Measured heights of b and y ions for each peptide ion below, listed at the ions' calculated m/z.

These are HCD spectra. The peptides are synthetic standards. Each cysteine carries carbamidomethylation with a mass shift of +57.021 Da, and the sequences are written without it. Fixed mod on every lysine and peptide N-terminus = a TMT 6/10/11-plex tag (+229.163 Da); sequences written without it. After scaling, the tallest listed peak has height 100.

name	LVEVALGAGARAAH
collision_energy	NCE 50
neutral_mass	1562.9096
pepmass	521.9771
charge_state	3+
[571.37, 100] <b3>
[343.25, 41] <b1>
[442.32, 40] <b2>
[156.08, 33] <y1>
[670.43, 23] <b4>
[710.37, 13] <y8>
[741.47, 9] <b5>
[227.11, 7] <y2>
[582.31, 6] <y6>
[298.15, 5] <y3>
[653.35, 3] <y7>
[823.45, 3] <y9>
[327.18, 1] <y7²⁺>
[454.25, 1] <y4>
END

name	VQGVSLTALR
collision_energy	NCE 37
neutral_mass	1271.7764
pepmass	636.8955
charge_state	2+
[175.12, 100] <y1>
[329.24, 72] <b1>
[944.55, 59] <y9>
[700.42, 48] <b5>
[613.39, 41] <b4>
[816.49, 31] <y8>
[457.30, 28] <b2>
[914.55, 28] <b7>
[514.32, 24] <b3>
[813.50, 24] <b6>
[985.59, 21] <b8>
[1098.67, 17] <b9>
[660.40, 14] <y6>
[288.20, 7] <y2>
[359.24, 7] <y3>
[460.29, 7] <y4>
[573.37, 7] <y5>
[759.47, 7] <y7>
END

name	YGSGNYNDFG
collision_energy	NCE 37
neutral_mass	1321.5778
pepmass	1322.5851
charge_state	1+
[708.35, 100] <b5>
[393.23, 70] <b1>
[1100.48, 51] <b8>
[450.26, 50] <b2>
[537.29, 43] <b3>
[594.31, 40] <b4>
[985.46, 26] <b7>
[871.41, 18] <b6>
END

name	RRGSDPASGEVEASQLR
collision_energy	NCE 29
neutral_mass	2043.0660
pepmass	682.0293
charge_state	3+
[401.23, 100] <b5²⁺>
[1243.63, 53] <y12>
[401.72, 24] <y7²⁺>
[175.12, 3] <y1>
[574.33, 3] <y5>
[802.44, 3] <y7>
[621.82, 2] <b10²⁺>
[622.32, 2] <y12²⁺>
[703.37, 2] <y6>
[735.88, 2] <b12²⁺>
[801.45, 2] <b5>
[878.94, 2] <b15²⁺>
[935.48, 2] <b16²⁺>
[1075.54, 2] <y10>
[343.72, 1] <b4²⁺>
[814.91, 1] <b14²⁺>
[988.51, 1] <y9>
END

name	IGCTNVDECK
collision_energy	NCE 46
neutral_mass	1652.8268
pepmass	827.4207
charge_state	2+
[343.25, 100] <b1>
[775.40, 100] <b5>
[536.31, 78] <y2>
[665.35, 73] <y3>
[560.31, 70] <b3>
[400.28, 66] <b2>
[376.28, 65] <y1>
[989.49, 49] <b7>
[661.35, 37] <b4>
[780.38, 36] <y4>
[879.44, 16] <y5>
[874.47, 14] <b6>
[993.49, 8] <y6>
[1118.53, 7] <b8>
[1311.59, 5] <y9>
[1094.53, 3] <y7>
END

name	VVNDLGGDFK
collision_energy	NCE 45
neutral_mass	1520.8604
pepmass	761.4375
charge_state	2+
[329.24, 100] <b1>
[523.34, 44] <y2>
[657.38, 43] <b4>
[376.28, 31] <y1>
[428.31, 25] <b2>
[542.35, 12] <b3>
[752.41, 9] <y5>
[865.50, 5] <y6>
[638.37, 4] <y3>
[695.39, 4] <y4>
[999.53, 4] <b8>
[770.46, 3] <b5>
[827.48, 3] <b6>
[884.50, 1] <b7>
[980.53, 1] <y7>
[1193.64, 1] <y9>
END

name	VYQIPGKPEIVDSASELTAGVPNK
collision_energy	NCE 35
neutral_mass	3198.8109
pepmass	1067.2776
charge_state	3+
[587.37, 100] <y3>
[620.36, 46] <b3>
[733.44, 33] <b4>
[329.24, 23] <b1>
[899.53, 23] <b12²⁺>
[376.28, 19] <y1>
[622.89, 17] <b7²⁺>
[735.94, 16] <b9²⁺>
[743.46, 16] <y5>
[1086.60, 14] <b16²⁺>
[492.30, 12] <b2>
[814.50, 11] <y6>
[915.55, 11] <y7>
[792.48, 9] <b10²⁺>
[1244.78, 9] <b7>
[842.02, 8] <b11²⁺>
[1234.19, 8] <y20²⁺>
[1143.14, 7] <b17²⁺>
[1022.08, 6] <b15²⁺>
[490.32, 5] <y2>
[686.44, 5] <y4>
[943.05, 5] <b13²⁺>
[978.56, 5] <b14²⁺>
[1028.63, 5] <y8>
[1402.77, 5] <y12>
[1193.67, 4] <b18²⁺>
[1257.70, 4] <b20²⁺>
[1157.67, 3] <y9>
[1517.80, 3] <y13>
[887.52, 2] <b6>
[1185.67, 2] <y19²⁺>
[1229.19, 2] <b19²⁺>
[1315.74, 2] <y11>
[1956.05, 2] <y17>
[294.19, 1] <y3²⁺>
END

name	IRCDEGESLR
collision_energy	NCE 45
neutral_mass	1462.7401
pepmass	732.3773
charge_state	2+
[175.12, 100] <y1>
[690.34, 30] <y6>
[375.24, 26] <y3>
[774.41, 18] <b4>
[343.25, 17] <b1>
[561.30, 17] <y5>
[545.26, 10] <b7²⁺>
[1089.52, 10] <b7>
[288.20, 8] <y2>
[499.36, 6] <b2>
[452.23, 5] <b5²⁺>
[965.40, 5] <y8>
[1289.64, 5] <b9>
[480.74, 4] <b6²⁺>
[588.78, 4] <b8²⁺>
[805.37, 3] <y7>
END

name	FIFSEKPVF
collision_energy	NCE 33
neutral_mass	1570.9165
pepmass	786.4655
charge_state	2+
[605.87, 100] <b6²⁺>
[703.93, 75] <b8²⁺>
[377.24, 65] <b1>
[490.32, 45] <b2>
[1082.61, 30] <y7>
[719.47, 24] <y4>
[637.39, 22] <b3>
[853.47, 19] <b5>
[935.54, 19] <y6>
[1195.69, 19] <y8>
[362.21, 12] <y3>
[654.39, 12] <b7²⁺>
[724.42, 9] <b4>
[848.51, 7] <y5>
[1210.72, 6] <b6>
[265.15, 1] <y2>
[598.35, 1] <y8²⁺>
END

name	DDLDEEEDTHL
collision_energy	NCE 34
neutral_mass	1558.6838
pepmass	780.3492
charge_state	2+
[269.16, 100] <y2>
[688.34, 75] <b4>
[1190.49, 68] <b8>
[460.22, 54] <b2>
[817.38, 41] <b5>
[946.42, 37] <b6>
[370.21, 32] <y3>
[1291.54, 28] <b9>
[345.20, 23] <b1>
[573.31, 21] <b3>
[1075.46, 18] <b7>
[714.80, 12] <b10²⁺>
[485.24, 6] <y4>
[614.28, 4] <y5>
[743.32, 3] <y6>
[872.36, 3] <y7>
[1100.47, 3] <y9>
[987.39, 1] <y8>
END

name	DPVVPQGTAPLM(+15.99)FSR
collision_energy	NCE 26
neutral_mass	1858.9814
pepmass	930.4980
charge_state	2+
[640.39, 100] <b4>
[1220.61, 77] <y11>
[345.20, 70] <b1>
[1515.80, 37] <y14>
[541.32, 20] <b3>
[758.40, 10] <y14²⁺>
[1094.60, 10] <b9>
[610.81, 7] <y11²⁺>
[766.39, 7] <y6>
[1319.68, 7] <y12>
[865.50, 3] <b6>
[995.50, 3] <y9>
END